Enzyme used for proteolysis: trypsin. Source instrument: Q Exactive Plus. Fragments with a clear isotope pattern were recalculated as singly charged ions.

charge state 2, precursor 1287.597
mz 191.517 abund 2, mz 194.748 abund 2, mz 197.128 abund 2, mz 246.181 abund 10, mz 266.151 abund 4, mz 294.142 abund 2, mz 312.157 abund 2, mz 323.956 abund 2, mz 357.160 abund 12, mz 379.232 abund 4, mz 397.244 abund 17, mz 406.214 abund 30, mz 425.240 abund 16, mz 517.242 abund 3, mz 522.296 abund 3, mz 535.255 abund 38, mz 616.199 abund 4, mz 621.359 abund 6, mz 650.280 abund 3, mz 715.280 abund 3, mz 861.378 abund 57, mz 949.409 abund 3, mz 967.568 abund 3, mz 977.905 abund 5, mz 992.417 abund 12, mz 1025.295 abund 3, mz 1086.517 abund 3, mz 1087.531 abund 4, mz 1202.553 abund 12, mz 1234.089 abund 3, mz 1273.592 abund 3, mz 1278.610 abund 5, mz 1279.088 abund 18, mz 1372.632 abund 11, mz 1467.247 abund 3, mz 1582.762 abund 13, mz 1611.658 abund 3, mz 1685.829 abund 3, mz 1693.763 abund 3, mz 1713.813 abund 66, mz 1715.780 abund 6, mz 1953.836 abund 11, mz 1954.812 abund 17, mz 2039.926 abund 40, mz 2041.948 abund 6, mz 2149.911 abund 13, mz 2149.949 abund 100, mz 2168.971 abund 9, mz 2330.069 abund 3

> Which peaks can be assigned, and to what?
y2 +VK = 246.181, y3 +C(cam) = 406.214, y4 +E = 535.255, y5 +D = 650.280, y7 +PN = 861.378, y8 +M = 992.417, y10 +PI = 1202.553, y16 = 1953.836, y18 +PV = 2149.949, b3 +(pyro)-QLS = 312.157, b4 +L = 425.240, b5 +P = 522.296, b6 +V = 621.359, b12 = 1372.632, b14 +PI = 1582.762, b15 +M = 1713.813, b18 +PND = 2039.926, b19 +E = 2168.971, y4-H2O = 517.242, b3-H2O = 294.142, a2 = 197.128, a4 = 397.244, precursor-NH3++ = 1279.088, int(PVC(cam)) = 357.160, int(PNDEC(cam)) = 616.199

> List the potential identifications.
(pyro)-QLSLPVC(cam)TSC(cam)SRPIMPNDEC(cam)VK, 0.99

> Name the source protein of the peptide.
Putative Zn-ribbon RNA-binding protein (NVIE_003370, A0A060HG14), residues 4 to 25.

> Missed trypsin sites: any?
None were missed.